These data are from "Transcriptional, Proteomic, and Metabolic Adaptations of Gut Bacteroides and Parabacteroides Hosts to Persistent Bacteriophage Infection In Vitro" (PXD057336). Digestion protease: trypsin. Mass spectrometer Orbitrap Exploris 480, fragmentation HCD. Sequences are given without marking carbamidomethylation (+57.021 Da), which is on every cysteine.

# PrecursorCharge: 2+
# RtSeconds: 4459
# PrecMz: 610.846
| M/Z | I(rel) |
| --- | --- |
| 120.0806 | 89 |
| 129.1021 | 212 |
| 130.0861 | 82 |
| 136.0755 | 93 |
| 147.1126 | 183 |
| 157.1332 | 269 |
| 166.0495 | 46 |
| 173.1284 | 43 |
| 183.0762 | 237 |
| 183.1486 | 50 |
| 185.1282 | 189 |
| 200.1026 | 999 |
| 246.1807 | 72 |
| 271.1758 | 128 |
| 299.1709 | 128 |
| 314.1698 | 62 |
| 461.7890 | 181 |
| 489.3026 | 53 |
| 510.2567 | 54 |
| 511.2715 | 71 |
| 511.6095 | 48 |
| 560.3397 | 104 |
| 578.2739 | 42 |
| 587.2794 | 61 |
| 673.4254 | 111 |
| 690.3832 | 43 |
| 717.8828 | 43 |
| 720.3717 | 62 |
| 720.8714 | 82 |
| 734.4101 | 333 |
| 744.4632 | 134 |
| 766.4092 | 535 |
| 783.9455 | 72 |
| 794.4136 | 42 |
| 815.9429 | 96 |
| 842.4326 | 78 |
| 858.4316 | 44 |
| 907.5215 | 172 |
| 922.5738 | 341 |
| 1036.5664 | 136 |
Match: ALEYALAASALK (0.99)
Mods: none | Calculated monoisotopic mass: 1219.6812 Da | Intensity explained: 31% | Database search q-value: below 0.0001 | Precursor neutral mass: 1219.677 Da
Fragment annotation: 147.1126 = y1 | 489.3026 = y5 | 560.3397 = y6 | 673.4254 = y7 | 744.4632 = y8 | 907.5215 = y9 | 1036.5664 = y10 | 185.1282 = b2 | 314.1698 = b3 | 129.1021 = y1-H2O | 130.0861 = y1-NH3 | 157.1332 = a2 | 136.0755 = Y immonium